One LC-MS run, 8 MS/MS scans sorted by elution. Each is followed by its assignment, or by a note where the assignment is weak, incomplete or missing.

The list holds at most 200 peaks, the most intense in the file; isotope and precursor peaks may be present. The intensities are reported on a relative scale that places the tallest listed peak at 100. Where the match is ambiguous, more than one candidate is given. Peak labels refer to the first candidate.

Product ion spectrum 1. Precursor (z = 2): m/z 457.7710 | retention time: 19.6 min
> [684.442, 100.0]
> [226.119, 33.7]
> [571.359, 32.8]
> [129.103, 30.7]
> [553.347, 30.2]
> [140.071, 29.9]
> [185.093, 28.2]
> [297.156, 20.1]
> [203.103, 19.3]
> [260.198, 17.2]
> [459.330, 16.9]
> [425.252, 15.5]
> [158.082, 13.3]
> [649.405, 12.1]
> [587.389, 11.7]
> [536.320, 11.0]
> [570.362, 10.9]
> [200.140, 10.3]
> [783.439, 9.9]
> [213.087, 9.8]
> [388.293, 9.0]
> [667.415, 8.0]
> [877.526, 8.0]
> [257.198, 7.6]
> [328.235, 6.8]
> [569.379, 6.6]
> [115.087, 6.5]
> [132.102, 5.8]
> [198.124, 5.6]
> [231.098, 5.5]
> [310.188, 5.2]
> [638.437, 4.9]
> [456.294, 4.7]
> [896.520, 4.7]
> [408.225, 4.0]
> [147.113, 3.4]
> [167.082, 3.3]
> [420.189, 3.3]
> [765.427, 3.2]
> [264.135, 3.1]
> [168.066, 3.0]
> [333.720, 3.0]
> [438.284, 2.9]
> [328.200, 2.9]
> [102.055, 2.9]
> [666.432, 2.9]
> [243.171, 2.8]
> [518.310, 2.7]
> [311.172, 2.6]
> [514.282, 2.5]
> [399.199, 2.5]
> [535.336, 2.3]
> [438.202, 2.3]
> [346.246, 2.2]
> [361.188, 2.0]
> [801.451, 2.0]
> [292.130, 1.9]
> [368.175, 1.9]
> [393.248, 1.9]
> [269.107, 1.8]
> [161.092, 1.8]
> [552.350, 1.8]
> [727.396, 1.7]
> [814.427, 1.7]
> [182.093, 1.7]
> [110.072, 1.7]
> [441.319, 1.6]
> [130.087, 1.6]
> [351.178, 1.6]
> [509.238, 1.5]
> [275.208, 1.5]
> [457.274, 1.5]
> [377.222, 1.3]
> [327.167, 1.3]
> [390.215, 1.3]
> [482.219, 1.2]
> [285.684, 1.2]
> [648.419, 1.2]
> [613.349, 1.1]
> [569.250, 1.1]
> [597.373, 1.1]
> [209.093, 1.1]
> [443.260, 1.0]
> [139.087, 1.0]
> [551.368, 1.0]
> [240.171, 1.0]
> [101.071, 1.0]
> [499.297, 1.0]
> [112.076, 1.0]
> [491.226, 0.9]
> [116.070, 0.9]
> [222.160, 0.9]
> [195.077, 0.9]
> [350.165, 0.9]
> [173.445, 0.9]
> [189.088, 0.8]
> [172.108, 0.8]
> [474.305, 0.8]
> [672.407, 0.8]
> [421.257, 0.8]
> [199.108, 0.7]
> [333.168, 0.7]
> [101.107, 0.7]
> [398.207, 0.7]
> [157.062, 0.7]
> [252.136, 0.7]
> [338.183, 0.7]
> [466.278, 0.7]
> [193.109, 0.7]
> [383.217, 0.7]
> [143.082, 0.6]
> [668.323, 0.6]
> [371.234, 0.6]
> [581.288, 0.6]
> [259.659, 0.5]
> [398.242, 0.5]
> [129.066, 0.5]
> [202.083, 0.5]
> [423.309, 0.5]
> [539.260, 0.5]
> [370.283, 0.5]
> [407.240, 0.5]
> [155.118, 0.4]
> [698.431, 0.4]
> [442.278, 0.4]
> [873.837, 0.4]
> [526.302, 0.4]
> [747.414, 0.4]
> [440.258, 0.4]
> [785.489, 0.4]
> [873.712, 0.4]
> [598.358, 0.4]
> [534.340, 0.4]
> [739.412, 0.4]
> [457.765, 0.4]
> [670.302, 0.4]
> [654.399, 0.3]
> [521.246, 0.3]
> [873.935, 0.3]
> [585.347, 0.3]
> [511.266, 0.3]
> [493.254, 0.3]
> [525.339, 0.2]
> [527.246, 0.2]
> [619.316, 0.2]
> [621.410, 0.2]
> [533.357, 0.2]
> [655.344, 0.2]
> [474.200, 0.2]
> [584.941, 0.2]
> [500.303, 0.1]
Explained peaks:
- 132.10: y1 +I
- 260.20: y2 +K
- 388.29: y3 +K
- 587.39: y5 +QA
- 684.44: y6 +P
- 785.49: y7 +T
- 393.25: y7²⁺
- 231.10: b2 +ET
- 527.25: b5 +PQA
- 655.34: b6 +K
- 783.44: b7 +K
- 243.17: y2-NH3
- 370.28: y3-H2O
- 441.32: y4-H2O
- 570.36: y5-NH3
- 285.68: y5-NH3²⁺
- 667.42: y6-NH3
- 213.09: b2-H2O
- 438.20: b4-H2O
- 509.24: b5-H2O
- 765.43: b7-H2O
- 383.22: b7-H2O²⁺
- 102.06: a1
- 203.10: a2
- 297.16: internal PQA
- 327.17: internal TPQ
- 328.20: internal QAK
- 328.24: internal AKK
- 398.21: internal TPQA
- 425.25: internal PQAK
- 456.29: internal QAKK
- 553.35: internal PQAKK
- 101.07: Imm-Q
- 101.11: Imm-K
Matches:
#1 ETPQAKKI - firm
Modifications: none
Elemental formula: C40H71N11O13
Precursor error: +4.5 ppm
Share of listed intensity explained: 45%

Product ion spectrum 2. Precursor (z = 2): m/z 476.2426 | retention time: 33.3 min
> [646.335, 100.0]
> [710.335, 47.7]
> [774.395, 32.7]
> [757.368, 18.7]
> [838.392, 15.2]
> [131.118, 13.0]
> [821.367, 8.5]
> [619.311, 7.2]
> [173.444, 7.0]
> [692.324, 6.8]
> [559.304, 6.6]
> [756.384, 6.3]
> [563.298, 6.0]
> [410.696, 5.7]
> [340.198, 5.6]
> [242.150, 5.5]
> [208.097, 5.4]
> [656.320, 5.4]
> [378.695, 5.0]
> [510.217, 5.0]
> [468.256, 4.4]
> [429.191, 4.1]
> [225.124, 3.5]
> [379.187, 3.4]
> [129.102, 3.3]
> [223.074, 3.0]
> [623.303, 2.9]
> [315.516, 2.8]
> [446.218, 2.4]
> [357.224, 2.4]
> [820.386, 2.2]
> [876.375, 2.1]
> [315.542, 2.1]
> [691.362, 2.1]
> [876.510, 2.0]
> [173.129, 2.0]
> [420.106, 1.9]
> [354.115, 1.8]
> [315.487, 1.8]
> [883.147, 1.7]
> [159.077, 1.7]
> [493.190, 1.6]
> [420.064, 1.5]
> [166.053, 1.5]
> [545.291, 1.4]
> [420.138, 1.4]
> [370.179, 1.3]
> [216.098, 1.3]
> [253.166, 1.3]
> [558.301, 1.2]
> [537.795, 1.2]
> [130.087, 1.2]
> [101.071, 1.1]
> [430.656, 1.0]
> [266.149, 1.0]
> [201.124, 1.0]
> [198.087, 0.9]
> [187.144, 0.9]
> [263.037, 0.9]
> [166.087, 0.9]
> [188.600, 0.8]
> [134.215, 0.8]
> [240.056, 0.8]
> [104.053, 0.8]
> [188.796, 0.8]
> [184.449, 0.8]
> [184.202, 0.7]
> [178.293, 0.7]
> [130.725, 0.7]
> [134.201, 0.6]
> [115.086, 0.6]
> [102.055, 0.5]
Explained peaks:
- 166.05: y1 +M[Oxidation]
- 223.07: y2 +G
- 354.12: y3 +M
- 510.22: y4 +R
- 623.30: y5 +I
- 710.34: y6 +S
- 838.39: y7 +Q
- 242.15: b2 +IQ
- 102.06: y1-CH4SO
- 159.08: y2-CH4SO
- 446.22: y4-CH4SO
- 493.19: y4-NH3
- 559.30: y5-CH4SO
- 646.34: y6-CH4SO
- 692.32: y6-H2O
- 774.40: y7-CH4SO
- 820.39: y7-H2O
- 821.37: y7-NH3
- 410.70: y7-H2O²⁺
- 225.12: b2-NH3
- 357.22: internal SIR
- 101.07: Imm-Q
- 104.05: Imm-M
Matches:
#1 IQSIRMGM[Oxidation] - good
Modifications: oxidation on M8
Elemental formula: C38H70N12O12S2
Precursor error: +3.0 ppm
Share of listed intensity explained: 65%

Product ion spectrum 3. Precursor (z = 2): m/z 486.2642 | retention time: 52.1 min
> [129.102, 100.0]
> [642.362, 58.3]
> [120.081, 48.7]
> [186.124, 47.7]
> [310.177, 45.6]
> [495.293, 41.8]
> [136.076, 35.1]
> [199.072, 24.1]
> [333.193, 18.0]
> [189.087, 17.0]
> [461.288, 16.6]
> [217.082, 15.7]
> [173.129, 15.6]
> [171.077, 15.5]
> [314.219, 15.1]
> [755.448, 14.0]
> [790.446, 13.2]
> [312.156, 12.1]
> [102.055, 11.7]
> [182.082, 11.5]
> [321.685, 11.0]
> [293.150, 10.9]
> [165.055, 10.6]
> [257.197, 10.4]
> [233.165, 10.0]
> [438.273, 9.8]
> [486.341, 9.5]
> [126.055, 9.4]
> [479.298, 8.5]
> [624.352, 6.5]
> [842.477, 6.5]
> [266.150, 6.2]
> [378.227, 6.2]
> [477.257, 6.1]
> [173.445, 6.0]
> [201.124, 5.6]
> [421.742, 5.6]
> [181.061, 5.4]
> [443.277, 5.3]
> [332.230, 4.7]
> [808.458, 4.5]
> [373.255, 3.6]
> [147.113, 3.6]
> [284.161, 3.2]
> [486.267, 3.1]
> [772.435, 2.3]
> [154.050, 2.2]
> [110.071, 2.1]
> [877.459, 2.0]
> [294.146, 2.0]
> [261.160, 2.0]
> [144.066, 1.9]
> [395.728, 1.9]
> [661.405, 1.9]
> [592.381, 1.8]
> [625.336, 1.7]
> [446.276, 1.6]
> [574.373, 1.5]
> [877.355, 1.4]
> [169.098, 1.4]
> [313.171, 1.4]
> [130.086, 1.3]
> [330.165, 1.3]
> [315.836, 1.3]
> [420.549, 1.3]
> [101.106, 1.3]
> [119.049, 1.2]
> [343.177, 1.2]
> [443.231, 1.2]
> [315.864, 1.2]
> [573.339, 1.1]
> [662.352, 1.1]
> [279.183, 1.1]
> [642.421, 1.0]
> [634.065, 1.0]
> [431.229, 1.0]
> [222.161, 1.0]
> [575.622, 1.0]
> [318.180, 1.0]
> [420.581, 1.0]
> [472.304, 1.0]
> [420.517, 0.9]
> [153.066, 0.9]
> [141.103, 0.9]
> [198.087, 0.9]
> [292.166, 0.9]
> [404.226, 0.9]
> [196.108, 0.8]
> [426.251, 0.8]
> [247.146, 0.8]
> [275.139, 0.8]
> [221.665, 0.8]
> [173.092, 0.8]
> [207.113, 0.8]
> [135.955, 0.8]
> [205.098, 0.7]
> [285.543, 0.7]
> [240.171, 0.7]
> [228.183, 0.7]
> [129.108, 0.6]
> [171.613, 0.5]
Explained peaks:
- 182.08: y1 +Y
- 310.18: y2 +K
- 438.27: y3 +K
- 495.29: y4 +G
- 642.36: y5 +F
- 321.69: y5²⁺
- 755.45: y6 +L
- 378.23: y6²⁺
- 842.48: y7 +S
- 421.74: y7²⁺
- 217.08: b2 +ES
- 330.17: b3 +L
- 662.35: b6 +FGK
- 790.45: b7 +K
- 395.73: b7²⁺
- 292.17: y2-H2O
- 293.15: y2-NH3
- 625.34: y5-NH3
- 313.17: y5-NH3²⁺
- 199.07: b2-H2O
- 312.16: b3-H2O
- 772.44: b7-H2O
- 102.06: a1
- 189.09: a2
- 477.26: precursor-H2O²⁺
- 486.27: precursor²⁺
- 173.13: internal SL-CO
- 186.12: internal GK
- 201.12: internal SL
- 205.10: internal FG
- 233.17: internal LF-CO
- 257.20: internal KK
- 261.16: internal LF
- 314.22: internal GKK
- 318.18: internal LFG
- 333.19: internal FGK
- 446.28: internal LFGK
- 461.29: internal FGKK
- 101.11: Imm-K
- 120.08: Imm-F
- 136.08: Imm-Y
Matches:
#1 ESLFGKKY - firm
Modifications: none
Elemental formula: C46H70N10O13
Precursor error: +1.5 ppm
Share of listed intensity explained: 69%

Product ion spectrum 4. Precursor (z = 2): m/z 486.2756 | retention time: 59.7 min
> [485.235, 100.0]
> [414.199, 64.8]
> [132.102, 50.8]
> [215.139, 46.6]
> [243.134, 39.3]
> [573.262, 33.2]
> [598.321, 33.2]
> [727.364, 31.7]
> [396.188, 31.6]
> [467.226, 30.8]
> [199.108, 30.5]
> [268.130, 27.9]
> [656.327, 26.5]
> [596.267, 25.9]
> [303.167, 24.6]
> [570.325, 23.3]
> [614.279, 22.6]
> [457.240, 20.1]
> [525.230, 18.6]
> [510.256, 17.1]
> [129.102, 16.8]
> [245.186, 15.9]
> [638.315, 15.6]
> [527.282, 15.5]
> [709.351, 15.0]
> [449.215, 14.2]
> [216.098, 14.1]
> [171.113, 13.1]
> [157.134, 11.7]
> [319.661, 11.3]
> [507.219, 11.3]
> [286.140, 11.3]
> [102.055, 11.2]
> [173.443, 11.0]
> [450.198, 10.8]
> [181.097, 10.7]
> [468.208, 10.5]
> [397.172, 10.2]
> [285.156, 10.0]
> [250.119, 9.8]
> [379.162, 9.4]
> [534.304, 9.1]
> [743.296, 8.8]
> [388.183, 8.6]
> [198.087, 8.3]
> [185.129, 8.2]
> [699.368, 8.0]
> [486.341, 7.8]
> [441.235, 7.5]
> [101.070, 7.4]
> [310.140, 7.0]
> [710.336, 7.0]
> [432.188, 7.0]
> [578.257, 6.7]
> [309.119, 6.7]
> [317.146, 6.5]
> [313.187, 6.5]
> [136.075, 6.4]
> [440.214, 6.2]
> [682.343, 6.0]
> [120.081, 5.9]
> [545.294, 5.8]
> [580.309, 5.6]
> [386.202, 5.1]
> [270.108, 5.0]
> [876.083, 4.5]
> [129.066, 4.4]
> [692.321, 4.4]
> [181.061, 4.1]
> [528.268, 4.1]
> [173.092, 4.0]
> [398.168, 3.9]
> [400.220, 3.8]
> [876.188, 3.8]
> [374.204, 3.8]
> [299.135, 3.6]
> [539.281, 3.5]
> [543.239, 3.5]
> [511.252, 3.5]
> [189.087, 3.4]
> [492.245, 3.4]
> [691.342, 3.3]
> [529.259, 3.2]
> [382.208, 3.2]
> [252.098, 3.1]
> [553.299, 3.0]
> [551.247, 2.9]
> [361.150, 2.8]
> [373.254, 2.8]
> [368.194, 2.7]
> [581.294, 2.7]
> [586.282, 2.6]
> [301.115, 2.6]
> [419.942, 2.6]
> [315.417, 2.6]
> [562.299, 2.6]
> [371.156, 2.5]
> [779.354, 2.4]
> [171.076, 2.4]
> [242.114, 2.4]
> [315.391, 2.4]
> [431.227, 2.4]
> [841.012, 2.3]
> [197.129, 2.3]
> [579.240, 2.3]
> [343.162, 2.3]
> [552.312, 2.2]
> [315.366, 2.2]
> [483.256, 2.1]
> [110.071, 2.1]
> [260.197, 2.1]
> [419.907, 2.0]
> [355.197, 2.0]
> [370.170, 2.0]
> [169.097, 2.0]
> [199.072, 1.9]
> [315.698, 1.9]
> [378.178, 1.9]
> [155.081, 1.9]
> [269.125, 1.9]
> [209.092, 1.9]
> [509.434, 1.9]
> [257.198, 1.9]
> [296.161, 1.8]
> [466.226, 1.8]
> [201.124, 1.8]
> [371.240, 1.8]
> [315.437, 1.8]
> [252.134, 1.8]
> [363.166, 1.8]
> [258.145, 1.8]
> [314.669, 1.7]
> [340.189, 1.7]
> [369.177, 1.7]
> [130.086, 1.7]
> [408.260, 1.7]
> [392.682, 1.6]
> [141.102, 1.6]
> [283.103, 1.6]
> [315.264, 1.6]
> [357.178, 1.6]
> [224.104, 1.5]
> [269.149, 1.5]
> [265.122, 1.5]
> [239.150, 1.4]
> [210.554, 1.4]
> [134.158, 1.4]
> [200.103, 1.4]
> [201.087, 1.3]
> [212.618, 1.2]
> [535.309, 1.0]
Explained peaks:
- 132.10: y1 +I
- 245.19: y2 +I
- 199.11: b2 +TP
- 286.14: b3 +S
- 414.20: b4 +Q
- 598.32: b6 +AL
- 727.36: b7 +E
- 181.10: b2-H2O
- 268.13: b3-H2O
- 396.19: b4-H2O
- 397.17: b4-NH3
- 467.23: b5-H2O
- 468.21: b5-NH3
- 580.31: b6-H2O
- 581.29: b6-NH3
- 709.35: b7-H2O
- 710.34: b7-NH3
- 171.11: a2
- 258.15: a3
- 386.20: a4
- 570.33: a6
- 699.37: a7
- 313.19: internal QAL
- 400.22: internal SQAL
- 101.07: Imm-Q
- 102.06: Imm-E
Matches:
#1 TPSQALEII - good
Modifications: none
Elemental formula: C43H74N10O15
Precursor error: +3.2 ppm
Share of listed intensity explained: 35%

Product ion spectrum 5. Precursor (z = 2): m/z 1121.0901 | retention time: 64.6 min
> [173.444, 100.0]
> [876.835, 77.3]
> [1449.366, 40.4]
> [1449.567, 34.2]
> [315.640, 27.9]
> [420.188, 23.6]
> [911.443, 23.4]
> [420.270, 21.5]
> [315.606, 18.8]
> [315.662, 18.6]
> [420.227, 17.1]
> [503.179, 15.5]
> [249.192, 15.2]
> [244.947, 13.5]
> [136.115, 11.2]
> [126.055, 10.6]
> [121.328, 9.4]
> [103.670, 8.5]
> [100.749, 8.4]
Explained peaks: none
Matches: none found

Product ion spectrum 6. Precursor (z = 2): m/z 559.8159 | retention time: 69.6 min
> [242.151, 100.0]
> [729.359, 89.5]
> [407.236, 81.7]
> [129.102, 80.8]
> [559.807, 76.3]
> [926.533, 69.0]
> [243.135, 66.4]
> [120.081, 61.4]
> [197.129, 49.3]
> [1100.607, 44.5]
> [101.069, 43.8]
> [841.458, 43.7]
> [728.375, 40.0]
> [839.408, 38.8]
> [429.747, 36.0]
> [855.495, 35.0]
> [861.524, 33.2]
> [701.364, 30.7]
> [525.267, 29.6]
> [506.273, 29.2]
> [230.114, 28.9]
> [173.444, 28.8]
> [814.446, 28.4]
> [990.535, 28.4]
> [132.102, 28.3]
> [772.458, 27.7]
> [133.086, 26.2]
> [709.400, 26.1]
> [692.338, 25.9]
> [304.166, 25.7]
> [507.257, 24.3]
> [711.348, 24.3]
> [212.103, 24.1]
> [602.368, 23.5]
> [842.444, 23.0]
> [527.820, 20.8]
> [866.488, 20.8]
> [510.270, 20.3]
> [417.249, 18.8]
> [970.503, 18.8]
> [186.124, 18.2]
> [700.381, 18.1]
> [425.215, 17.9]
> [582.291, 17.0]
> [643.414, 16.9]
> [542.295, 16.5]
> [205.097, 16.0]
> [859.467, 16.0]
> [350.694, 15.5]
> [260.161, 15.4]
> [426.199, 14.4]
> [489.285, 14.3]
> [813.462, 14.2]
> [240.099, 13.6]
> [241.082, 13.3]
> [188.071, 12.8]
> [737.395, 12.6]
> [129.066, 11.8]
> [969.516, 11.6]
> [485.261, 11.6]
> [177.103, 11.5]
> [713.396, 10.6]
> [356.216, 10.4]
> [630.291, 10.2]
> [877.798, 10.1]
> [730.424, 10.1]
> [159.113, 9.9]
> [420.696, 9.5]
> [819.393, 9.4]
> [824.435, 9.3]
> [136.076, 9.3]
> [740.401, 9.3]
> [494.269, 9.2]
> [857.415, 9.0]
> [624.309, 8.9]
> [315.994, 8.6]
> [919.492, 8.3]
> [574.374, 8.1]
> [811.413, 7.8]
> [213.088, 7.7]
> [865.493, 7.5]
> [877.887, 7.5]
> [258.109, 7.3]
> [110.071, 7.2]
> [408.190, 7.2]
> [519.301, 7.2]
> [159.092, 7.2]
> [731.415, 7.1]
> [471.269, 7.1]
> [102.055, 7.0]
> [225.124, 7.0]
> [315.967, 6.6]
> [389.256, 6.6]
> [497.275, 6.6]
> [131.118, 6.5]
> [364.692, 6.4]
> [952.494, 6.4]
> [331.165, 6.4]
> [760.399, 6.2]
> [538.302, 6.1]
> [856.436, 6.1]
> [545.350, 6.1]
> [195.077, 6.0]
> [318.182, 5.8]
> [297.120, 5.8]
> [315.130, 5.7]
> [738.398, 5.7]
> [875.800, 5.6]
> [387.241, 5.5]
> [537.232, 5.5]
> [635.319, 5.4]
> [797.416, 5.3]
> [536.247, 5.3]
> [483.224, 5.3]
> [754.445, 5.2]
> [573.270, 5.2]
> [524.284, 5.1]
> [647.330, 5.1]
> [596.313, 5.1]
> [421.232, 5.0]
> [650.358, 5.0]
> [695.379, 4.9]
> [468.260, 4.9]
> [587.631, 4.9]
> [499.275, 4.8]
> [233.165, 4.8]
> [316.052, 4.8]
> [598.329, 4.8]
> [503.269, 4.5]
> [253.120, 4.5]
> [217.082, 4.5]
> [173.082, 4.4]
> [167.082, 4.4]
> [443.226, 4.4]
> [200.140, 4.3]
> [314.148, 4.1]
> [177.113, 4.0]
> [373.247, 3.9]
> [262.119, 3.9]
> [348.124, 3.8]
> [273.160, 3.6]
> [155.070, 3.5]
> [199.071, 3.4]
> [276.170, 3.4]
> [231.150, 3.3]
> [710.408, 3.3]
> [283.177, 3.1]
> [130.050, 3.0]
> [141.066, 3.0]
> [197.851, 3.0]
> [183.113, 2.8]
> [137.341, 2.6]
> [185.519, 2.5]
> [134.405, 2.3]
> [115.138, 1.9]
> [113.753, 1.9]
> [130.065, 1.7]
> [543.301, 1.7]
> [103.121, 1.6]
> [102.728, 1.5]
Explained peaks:
- 132.10: y1 +I
- 260.16: y2 +Q
- 373.25: y3 +L
- 861.52: y8
- 258.11: b2 +QE
- 315.13: b3 +G
- 443.23: b4 +K
- 542.30: b5 +V
- 859.47: b8 +GFL
- 494.27: b9²⁺ +Q
- 242.15: y2-H2O
- 243.14: y2-NH3
- 356.22: y3-NH3
- 240.10: b2-H2O
- 241.08: b2-NH3
- 297.12: b3-H2O
- 425.22: b4-H2O
- 426.20: b4-NH3
- 524.28: b5-H2O
- 525.27: b5-NH3
- 582.29: b6-NH3
- 728.38: b7-H2O
- 729.36: b7-NH3
- 364.69: b7-H2O²⁺
- 841.46: b8-H2O
- 842.44: b8-NH3
- 421.23: b8-H2O²⁺
- 969.52: b9-H2O
- 970.50: b9-NH3
- 485.26: b9-H2O²⁺
- 101.07: a1
- 230.11: a2
- 304.17: internal VGF
- 318.18: internal GFL
- 417.25: internal VGFL
- 102.06: Imm-E
- 120.08: Imm-F
- 543.30: b5+i
Matches:
#1 QEGKVGFLQI - good
Modifications: none
Elemental formula: C51H83N13O15
Precursor error: +3.7 ppm
Share of listed intensity explained: 36%

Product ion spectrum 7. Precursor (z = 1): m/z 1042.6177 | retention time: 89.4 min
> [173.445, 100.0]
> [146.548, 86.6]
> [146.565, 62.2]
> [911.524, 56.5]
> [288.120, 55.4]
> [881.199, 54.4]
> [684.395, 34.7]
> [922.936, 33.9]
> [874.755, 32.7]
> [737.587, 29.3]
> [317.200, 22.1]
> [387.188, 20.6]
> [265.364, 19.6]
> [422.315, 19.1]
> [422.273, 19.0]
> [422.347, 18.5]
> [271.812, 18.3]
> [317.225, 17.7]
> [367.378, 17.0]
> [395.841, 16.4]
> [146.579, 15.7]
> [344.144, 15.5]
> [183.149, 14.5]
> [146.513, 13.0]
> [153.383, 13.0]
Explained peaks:
- 288.12: b3 +SEA
- 387.19: b4 +V
- 684.40: b7 +LAI
- 911.52: b9 +NL
Matches:
#1 SEAVLAINLL - fair

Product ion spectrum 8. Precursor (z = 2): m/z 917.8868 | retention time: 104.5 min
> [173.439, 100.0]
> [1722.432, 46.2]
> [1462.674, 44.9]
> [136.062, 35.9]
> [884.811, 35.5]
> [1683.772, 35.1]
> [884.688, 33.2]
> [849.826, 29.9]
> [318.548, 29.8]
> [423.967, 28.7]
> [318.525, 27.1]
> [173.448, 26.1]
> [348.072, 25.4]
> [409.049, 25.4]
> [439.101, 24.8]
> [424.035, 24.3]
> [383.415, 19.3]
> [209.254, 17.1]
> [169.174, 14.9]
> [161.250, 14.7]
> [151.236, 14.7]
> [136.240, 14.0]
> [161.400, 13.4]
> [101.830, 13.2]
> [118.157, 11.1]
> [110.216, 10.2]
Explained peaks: none
Matches: none found

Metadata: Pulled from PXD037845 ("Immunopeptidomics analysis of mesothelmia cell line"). Sample from Homo sapiens. These are peptides measured without any protease digest. Instrument = Orbitrap Fusion.